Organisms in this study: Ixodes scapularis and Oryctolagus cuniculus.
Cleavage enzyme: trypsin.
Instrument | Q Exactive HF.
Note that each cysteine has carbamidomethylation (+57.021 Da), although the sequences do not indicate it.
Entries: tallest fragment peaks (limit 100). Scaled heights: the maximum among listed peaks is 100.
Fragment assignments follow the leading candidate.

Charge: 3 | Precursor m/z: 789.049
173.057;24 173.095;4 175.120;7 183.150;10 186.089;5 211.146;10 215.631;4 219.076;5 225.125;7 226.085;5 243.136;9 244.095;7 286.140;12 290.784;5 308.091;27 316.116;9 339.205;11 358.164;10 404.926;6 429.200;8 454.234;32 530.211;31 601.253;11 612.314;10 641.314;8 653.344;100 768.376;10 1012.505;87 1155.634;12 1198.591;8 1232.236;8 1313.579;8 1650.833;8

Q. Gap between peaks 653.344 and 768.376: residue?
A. Observed difference: 115.032. Matching residue: aspartate (D). Residue mass: 115.027.

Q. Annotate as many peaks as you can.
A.
y1 +R: 175.120
y5: 653.344
y6 +D: 768.376
y8 +PF: 1012.505
y9 +W: 1198.591
y10 +D: 1313.579
b1 +[Carbamyl]-E: 173.057
b2 +I: 286.140
b4 +ED: 530.211
b5 +A: 601.253
LP-CO internal: 183.150
LP internal: 211.146
IE-H2O internal: 225.125
IE internal: 243.136
QD internal: 244.095
EDA internal: 316.116
PIQ internal: 339.205
IED internal: 358.164
IEDA internal: 429.200
PIQD internal: 454.234

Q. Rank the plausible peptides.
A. [Carbamyl]-EIEDALPIQDWPFDPFYAR
Estimated probability: 90%

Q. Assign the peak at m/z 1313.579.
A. The peak at m/z 1313.579 is y10: the last 10 residues (DWPFDPFYAR), charge 1+.

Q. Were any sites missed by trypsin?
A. There are none.

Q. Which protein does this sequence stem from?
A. Hemelipoglycoprotein, putative (IscW_ISCW012423, B7QGE2, Ixodes scapularis), residues 566 to 584.